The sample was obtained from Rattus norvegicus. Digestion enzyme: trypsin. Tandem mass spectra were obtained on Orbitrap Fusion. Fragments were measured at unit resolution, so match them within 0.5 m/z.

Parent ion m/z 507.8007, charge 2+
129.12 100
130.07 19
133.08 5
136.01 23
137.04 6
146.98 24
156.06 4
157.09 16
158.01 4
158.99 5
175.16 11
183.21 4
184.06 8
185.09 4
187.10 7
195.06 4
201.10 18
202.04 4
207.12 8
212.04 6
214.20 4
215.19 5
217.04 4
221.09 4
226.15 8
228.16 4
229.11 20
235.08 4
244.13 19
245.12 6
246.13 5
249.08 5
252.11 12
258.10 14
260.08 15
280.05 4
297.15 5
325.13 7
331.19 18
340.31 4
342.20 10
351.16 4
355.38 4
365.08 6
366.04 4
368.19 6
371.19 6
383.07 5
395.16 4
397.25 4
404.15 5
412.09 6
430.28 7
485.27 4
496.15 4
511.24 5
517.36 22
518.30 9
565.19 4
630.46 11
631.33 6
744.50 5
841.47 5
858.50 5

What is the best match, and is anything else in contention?
GVNNISVALK
ID confidence: 99%

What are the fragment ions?
a2 129.12; y1 146.98; y5 517.36; y3 331.19; b2 157.09; y2 260.08; y6 630.46; y5 13C 518.30; y4 430.28; b4-NH3 368.19; y8 858.50; y7 744.50; y8-NH3 841.47

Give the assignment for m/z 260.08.
m/z 260.08 = y2; the last 2 residues (LK), charge 1+.

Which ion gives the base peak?
The ion a2 gives the peak at m/z 129.12; it corresponds to the first 2 residues (GV), charge 1+, minus CO.

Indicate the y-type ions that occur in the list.
y1, y2, y3, y4, y5, y6, y7 and y8.